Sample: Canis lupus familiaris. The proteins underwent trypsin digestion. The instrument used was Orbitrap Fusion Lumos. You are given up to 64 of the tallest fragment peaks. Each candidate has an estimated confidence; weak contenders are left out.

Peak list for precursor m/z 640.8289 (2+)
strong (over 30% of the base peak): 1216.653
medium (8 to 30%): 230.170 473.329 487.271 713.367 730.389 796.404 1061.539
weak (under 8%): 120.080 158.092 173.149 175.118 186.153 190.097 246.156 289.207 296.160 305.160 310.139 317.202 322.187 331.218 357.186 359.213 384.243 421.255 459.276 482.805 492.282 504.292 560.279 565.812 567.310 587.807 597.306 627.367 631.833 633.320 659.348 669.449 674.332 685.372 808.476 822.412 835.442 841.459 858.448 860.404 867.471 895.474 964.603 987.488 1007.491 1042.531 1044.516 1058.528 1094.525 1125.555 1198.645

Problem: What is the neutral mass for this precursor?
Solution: From (m/z − 1.00728) × 2 we get 1279.643 Da.

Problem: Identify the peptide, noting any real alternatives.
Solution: {"(tmt)-EQPEM(ox)VFR": "very high, 99%"}

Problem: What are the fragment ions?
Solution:
175.118 → y1
322.187 → y2
421.255 → y3
359.213 → b1
487.271 → b2
713.367 → b4
860.404 → b5
158.092 → y1-NH3
305.160 → y2-NH3
504.292 → y4-CH4SO
730.389 → y6-CH4SO
858.448 → y7-CH4SO
796.404 → b5-CH4SO
895.474 → b6-CH4SO
331.218 → a1
459.276 → a2
685.372 → a4
120.080 → immonium F
230.170 → intact tag

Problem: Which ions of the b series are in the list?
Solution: b1, b2, b4 and b5.